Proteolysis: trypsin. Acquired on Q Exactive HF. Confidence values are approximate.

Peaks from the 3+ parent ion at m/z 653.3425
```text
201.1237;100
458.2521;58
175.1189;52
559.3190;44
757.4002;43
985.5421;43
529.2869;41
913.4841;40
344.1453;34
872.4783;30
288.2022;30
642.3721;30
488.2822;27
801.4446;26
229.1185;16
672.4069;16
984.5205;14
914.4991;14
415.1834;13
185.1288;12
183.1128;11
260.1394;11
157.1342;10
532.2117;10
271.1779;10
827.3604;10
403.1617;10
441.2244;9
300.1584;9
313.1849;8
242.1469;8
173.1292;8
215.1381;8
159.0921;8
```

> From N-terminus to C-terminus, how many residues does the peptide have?
Length: 18 residues.

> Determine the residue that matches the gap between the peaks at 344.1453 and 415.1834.
A residue mass of 71.0371, that of alanine (A), matches the observed gap of 71.0381.

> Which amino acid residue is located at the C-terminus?
It is arginine (R).

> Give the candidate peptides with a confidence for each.
DLDALSTEQLAELAAEIR (confidence 99%)

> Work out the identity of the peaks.
201.1237  a2
175.1189  y1
559.3190  y5
913.4841  y17-NH3^2
344.1453  b3
872.4783  y8
288.2022  y2
488.2822  y4
801.4446  y7
229.1185  b2
672.4069  y6
415.1834  b4
185.1288  int(AL)
157.1342  int(AL-CO)
271.1779  y2-NH3
313.1849  int(QLA)

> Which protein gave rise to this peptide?
1-deoxy-D-xylulose-5-phosphate synthase (dxs2, A0A4Y4B5Q2, Microbacterium maritypicum), residues 12 to 29; number of other genes with the same peptide: 1.

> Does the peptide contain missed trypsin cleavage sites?
None.

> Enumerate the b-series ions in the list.
b2, b3 and b4.

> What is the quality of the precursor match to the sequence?
We calculate m/z 653.3407, so the error is +2.7 ppm.